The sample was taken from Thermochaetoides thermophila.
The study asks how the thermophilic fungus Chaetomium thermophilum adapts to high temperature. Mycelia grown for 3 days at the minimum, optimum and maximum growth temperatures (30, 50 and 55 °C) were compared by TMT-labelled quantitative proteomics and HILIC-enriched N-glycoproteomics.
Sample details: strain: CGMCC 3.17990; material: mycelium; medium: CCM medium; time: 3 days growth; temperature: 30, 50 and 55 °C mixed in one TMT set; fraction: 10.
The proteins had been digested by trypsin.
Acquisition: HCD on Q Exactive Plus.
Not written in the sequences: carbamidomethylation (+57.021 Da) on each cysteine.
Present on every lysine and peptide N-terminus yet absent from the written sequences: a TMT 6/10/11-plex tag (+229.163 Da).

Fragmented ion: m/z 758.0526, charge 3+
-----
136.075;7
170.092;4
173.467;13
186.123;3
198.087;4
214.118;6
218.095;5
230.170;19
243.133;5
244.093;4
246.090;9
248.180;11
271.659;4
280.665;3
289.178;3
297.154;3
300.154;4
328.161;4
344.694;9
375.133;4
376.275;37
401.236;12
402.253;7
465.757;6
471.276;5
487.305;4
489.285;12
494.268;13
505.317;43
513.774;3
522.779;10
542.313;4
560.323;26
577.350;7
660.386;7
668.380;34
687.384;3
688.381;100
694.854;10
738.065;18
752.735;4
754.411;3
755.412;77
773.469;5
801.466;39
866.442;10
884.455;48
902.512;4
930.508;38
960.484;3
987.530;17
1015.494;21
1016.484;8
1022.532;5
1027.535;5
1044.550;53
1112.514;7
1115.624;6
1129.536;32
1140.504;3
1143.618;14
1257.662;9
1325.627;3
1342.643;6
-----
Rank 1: TASAQLEGGVNMESYEK
Assignment confidence: 99%
Modified residues: only the fixed ones; Elemental formula: C91[13C]8H160N22[15N]2O34S; Calculated monoisotopic mass: 2271.1459 Da; Backbone bonds with an ion: 15 of 16; Source protein: Inosine-5'-monophosphate dehydrogenase (CTHT_0060430, G0SF13); Protein positions: 523-539; Protein's organism: Chaetomium thermophilum; Stretches of unproven order: T1-A2
Identified fragments:
Imm-Y	136.075
int VN-CO	186.123
int VN	214.118
int NM-CO	218.095
tag ion	230.170
int LE	243.133
int EGG	244.093
int NM	246.090
int LEG	300.154
int GGVN	328.161
int NME	375.133
y1	376.275
b2	402.253
b3-H2O	471.276
y2-H2O	487.305
b3	489.285
y2	505.317
b4-H2O	542.313
b4	560.323
a5	660.386
y3	668.380
b5	688.381
y4	755.412
a6	773.469
b6	801.466
y5-H2O	866.442
y5	884.455
a7	902.512
b7	930.508
b8	987.530
y6	1015.494
b9	1044.550
y7-NH3	1112.514
a10	1115.624
y7	1129.536
b10	1143.618
b11	1257.662
y10-NH3	1325.627
y10	1342.643